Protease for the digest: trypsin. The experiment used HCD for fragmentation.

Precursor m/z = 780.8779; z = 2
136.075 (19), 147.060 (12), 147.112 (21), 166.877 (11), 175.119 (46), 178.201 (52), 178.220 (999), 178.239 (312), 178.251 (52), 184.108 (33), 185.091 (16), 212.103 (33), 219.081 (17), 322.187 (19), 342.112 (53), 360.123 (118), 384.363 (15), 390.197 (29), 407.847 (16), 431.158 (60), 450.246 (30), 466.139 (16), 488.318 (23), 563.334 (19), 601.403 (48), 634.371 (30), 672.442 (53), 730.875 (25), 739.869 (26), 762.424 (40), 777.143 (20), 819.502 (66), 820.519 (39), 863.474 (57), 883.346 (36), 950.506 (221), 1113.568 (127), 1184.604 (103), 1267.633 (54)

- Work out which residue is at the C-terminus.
  Residue: arginine (R).

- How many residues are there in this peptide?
  Residues: 13.

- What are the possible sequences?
  QTM[Oxidation]AYSTQALQFR [secure, 99%]

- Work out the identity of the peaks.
  y8 at 950.506 | y9 at 1113.568 | b3-NH3 at 360.123 | y10 at 1184.604 | b4-NH3 at 431.158 | y7 at 863.474 | y1 at 175.119 | y6 at 762.424 | b2-H2O at 212.103 | y3 at 450.246 | y5 at 634.371 | Imm-Y at 136.075 | y2 at 322.187 | y4 at 563.334

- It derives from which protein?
  DNA-directed RNA polymerase I subunit 2 (NRPA2, F4I366), residues 712 to 724 (not unique: other genes encoding it, 1).

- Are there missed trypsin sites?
  None were missed.